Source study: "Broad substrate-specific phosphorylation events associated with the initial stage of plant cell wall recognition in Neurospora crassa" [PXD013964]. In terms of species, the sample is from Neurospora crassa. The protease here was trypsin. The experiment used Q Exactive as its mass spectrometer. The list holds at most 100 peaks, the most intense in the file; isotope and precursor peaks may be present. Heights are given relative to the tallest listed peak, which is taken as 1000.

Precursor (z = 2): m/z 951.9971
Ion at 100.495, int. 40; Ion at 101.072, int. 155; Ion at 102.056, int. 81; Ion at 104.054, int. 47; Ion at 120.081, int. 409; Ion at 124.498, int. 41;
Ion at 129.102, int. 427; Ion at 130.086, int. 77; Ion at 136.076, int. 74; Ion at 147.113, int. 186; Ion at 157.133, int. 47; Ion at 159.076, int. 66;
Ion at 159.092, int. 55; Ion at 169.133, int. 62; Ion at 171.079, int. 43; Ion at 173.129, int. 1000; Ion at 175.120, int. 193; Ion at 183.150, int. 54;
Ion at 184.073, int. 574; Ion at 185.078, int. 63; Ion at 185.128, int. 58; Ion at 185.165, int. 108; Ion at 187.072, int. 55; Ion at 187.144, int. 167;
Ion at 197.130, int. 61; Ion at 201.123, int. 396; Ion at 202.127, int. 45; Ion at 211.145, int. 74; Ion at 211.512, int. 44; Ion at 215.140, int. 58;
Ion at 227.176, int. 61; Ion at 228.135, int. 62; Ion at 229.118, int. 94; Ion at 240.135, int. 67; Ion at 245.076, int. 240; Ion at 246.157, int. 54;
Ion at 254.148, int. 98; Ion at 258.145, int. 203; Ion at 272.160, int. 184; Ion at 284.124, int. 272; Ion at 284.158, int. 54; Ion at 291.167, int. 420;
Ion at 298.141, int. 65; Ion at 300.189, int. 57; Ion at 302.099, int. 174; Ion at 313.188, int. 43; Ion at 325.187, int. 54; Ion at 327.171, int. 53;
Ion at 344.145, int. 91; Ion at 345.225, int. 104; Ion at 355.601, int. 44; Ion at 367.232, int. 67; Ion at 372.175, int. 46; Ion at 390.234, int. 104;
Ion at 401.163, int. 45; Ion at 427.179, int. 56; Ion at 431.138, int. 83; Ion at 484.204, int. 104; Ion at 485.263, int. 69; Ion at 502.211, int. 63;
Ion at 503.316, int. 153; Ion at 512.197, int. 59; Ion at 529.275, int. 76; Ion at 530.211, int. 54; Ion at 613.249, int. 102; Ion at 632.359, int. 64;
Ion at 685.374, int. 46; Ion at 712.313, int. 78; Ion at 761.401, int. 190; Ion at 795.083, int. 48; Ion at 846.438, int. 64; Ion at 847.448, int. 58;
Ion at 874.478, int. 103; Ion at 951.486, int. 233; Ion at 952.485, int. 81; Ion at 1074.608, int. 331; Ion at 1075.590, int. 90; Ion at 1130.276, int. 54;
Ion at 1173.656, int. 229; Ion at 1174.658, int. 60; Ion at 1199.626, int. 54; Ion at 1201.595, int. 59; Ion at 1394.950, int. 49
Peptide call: TVGEDEVVSLLEELVSGK - high, 99%
Modifications: none | Monoisotopic mass: 1901.9834 Da | Precursor error: -1.9 ppm | Matched intensity: 49% | Bonds covered: 12 of 17 | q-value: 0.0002 | Protein match: Lipoyltransferase (NCU00596, Q7SI55)
Peak assignments:
- imm(E), 102.056
- y1-H2O, 129.102
- y1-NH3, 130.086
- y1, 147.113
- a2, 173.129
- b2, 201.123
- b2 isotope, 202.127
- b3-H2O, 240.135
- b3, 258.145
- y3, 291.167
- VSL internal, 300.189
- GED internal, 302.099
- DEV internal, 344.145
- LEE internal, 372.175
- y4, 390.234
- VGED internal, 401.163
- GEDE internal, 431.138
- b5-H2O, 484.204
- LLEE internal, 485.263
- b5, 502.211
- y5, 503.316
- b6-H2O, 613.249
- y6, 632.359
- b7-H2O, 712.313
- y7, 761.401
- y8, 874.478
- y10, 1074.608
- y11, 1173.656
- y11 isotope, 1174.658